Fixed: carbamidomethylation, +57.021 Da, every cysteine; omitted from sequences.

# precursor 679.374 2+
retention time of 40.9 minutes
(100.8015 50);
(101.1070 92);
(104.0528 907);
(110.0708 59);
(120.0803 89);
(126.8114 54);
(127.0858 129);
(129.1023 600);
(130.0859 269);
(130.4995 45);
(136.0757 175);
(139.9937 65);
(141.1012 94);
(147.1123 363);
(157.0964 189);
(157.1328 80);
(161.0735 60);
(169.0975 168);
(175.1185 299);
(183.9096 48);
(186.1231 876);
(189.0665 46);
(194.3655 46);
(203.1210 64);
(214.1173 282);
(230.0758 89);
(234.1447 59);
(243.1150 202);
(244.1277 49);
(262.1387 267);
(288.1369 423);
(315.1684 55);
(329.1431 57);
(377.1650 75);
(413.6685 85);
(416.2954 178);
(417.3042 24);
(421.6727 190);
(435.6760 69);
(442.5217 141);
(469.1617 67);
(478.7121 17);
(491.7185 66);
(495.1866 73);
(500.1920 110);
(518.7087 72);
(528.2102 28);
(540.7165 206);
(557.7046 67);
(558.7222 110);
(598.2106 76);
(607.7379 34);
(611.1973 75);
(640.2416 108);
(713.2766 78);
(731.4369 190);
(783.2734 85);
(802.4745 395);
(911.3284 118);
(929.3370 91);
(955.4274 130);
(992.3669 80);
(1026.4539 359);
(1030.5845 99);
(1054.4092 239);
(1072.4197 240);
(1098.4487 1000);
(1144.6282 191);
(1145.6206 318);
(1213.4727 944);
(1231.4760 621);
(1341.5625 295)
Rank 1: NVDNLATVDKLR - 0.99
Mods: none | Molecular formula: C57H100N18O20 | Intensity explained: 19% | Bond coverage: 6 of 11 | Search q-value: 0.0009 | Protein match: Lipoprotein (HMPREF9195_01444, A0AA87NQL0) | Observed mass: 1356.733 Da
Peak assignments:
| m/z | ion |
|---|---|
| 101.1070 | K immonium |
| 175.1185 | y1 |
| 186.1231 | a2 |
| 214.1173 | b2 |
| 329.1431 | b3 |
| 416.2954 | y3 |
| 731.4369 | y6 |
| 802.4745 | y7 |
| 1144.6282 | y10 |

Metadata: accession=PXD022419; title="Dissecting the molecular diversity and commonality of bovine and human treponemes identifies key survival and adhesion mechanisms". Digest: trypsin. Instrument = Q Exactive.